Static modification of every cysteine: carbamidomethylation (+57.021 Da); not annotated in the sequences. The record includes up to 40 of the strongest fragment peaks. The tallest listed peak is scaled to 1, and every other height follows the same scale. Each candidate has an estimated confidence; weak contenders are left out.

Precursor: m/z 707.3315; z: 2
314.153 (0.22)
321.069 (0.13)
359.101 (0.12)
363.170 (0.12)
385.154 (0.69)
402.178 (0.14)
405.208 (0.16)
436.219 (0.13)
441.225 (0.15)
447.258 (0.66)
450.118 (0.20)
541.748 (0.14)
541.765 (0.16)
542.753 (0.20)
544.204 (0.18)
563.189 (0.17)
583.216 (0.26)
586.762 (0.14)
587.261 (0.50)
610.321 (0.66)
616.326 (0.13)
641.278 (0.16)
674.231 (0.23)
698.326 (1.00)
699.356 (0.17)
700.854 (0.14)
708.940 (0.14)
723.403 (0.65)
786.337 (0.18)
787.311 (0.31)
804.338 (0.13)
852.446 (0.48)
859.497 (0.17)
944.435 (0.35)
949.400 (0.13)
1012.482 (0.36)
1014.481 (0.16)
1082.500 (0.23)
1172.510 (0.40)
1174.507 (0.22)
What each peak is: 321.069 [CC internal], 385.154 [b3-NH3], 402.178 [b3], 447.258 [y4], 544.204 [b4-H2O], 586.762 [y9++], 610.321 [y5], 674.231 [b5-NH3], 698.326 [p-H2O++], 723.403 [y6], 786.337 [b6-H2O], 787.311 [b6-NH3], 804.338 [b6], 852.446 [y7], 949.400 [b7-H2O], 1012.482 [y8], 1172.510 [y9]
Peptide: QICCELYSNVK - 99%
PTMs: only the fixed ones
Elemental formula: C59H96N16O20S2
Cleavages seen: 6 of 10
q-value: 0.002

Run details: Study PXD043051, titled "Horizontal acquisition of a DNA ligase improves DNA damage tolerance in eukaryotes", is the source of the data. Sample: Adineta vaga. Conditions of this sample: material: whole animal soluble protein extract. The protease here was trypsin. Data were collected on timsTOF Pro.